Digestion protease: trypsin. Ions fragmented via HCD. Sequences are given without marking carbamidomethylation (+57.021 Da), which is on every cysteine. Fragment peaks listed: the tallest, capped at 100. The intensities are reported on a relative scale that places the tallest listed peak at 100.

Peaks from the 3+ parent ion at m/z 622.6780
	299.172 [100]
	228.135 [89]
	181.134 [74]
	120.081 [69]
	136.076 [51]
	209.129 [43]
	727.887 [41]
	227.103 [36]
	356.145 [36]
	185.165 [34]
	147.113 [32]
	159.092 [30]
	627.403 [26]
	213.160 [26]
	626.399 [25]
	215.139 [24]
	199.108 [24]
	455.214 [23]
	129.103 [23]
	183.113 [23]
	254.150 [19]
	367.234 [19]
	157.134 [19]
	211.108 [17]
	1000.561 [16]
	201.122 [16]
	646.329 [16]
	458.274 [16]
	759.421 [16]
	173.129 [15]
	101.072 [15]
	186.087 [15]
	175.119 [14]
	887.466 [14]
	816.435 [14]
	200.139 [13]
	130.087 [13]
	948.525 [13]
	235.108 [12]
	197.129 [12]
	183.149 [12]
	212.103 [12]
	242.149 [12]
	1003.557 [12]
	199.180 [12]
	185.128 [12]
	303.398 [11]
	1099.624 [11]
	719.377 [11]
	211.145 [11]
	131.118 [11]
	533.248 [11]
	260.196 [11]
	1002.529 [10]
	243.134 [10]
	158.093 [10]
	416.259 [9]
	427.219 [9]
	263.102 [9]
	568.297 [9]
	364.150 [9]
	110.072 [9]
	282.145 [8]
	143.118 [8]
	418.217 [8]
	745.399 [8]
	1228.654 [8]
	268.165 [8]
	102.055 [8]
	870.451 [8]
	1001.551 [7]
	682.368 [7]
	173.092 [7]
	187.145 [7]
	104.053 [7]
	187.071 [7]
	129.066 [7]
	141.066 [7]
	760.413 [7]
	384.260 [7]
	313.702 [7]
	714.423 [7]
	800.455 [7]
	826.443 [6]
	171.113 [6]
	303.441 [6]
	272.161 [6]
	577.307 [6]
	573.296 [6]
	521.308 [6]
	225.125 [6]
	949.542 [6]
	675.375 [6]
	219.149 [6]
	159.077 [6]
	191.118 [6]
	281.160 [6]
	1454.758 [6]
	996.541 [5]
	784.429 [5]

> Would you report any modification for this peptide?
None to report.

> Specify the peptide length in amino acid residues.
It has 16 residues.

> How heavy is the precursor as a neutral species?
Computed: 1865.012 Da. Method: (m/z − 1.00728) × 3.

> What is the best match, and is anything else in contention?
LNALPEEVIQHTFNLK
Confidence: high

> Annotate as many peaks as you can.
  299.17 b3
  228.14 b2
  120.08 imm(F)
  727.89 y12^2+
  356.15 PEE internal
  147.11 y1
  455.21 PEEV internal
  129.10 y1-H2O
  211.11 b2-NH3
  1000.56 y8
  759.42 y6
  101.07 imm(Q)
  887.47 y7
  200.14 a2
  130.09 y1-NH3
  1099.62 y9
  719.38 y12-NH3^2+
  260.20 y2
  568.30 PEEVI internal
  110.07 imm(H)
  282.15 b3-NH3
  1228.65 y10
  102.06 imm(E)
  870.45 y7-NH3
  521.31 y4
  281.16 b3-H2O
  1454.76 y12
  784.43 y13^2+

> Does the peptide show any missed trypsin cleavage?
Zero missed sites.